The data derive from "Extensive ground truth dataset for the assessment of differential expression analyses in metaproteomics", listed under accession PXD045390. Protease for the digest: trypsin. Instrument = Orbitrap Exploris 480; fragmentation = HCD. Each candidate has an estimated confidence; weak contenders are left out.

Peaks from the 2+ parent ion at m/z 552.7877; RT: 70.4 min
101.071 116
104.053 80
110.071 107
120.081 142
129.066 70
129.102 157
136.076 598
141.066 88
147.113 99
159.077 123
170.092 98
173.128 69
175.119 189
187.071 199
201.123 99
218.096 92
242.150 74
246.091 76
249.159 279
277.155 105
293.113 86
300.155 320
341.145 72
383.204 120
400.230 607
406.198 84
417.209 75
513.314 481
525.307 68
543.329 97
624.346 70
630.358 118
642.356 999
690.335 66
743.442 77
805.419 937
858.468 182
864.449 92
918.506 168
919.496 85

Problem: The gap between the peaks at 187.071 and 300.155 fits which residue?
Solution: Delta = 113.084; match: leucine or isoleucine (L/I) (residue mass 113.084).

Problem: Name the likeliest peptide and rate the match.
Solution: {"ADLYELPQR": "confident"}

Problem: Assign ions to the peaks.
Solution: 101.071 imm. Q, 136.076 imm. Y, 159.077 a2, 175.119 y1, 187.071 b2, 249.159 LY-CO internal, 277.155 LY internal, 293.113 YE internal, 300.155 b3, 383.204 y3-NH3, 400.230 y3, 406.198 LYE internal, 513.314 y4, 624.346 y5-H2O, 642.356 y5, 805.419 y6, 918.506 y7

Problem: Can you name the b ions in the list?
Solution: b2 and b3.